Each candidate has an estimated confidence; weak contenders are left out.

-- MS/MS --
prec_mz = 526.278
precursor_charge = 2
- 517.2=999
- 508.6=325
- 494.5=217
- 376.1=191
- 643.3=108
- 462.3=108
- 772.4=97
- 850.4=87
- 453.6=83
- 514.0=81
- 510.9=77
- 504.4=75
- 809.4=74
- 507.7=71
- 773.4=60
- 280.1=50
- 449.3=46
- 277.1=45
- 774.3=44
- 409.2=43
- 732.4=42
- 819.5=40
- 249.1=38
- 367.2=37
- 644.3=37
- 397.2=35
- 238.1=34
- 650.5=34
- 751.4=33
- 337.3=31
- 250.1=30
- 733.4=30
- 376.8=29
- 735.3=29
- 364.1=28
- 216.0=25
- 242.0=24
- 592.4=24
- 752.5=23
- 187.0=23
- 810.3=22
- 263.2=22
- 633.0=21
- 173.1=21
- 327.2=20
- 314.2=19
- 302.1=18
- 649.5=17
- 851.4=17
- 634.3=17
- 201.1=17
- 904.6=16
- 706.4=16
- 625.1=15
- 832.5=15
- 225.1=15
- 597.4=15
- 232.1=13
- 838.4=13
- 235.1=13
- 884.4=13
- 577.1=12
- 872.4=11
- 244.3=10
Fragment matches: [(517.2, "p-H2O²⁺"), (643.3, "y5"), (462.3, "y4-H2O"), (772.4, "y6"), (773.4, "y6 iso1"), (280.1, "b2"), (409.2, "b3"), (367.2, "y3"), (644.3, "y5 iso1"), (238.1, "y2"), (263.2, "b2-NH3")]
Shortlist:
* M(ox)K(+4)EYLEGR(+6)	very high
Elemental formula: C38[13C]6H68[2H]4N12O15S
Explained intensity: 41%
Cleavages seen: 4 of 7
Protein match: SLIT-ROBO Rho GTPase-activating protein 2 (SRGAP2, O75044)
Precursor neutral mass: 1050.541 Da

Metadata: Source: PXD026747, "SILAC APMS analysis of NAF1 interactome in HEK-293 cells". Origin (species): Homo sapiens. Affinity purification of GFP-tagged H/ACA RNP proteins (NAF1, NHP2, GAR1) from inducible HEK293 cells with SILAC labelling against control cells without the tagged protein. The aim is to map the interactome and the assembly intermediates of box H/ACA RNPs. Recorded for this sample: strain: Flp-In T-REx 293; material: cells; time: 3 h induction. Peptides were produced with trypsin as the protease. The experiment used LTQ Orbitrap Elite as its mass spectrometer. Fragments were measured at unit resolution, so match them within 0.5 m/z.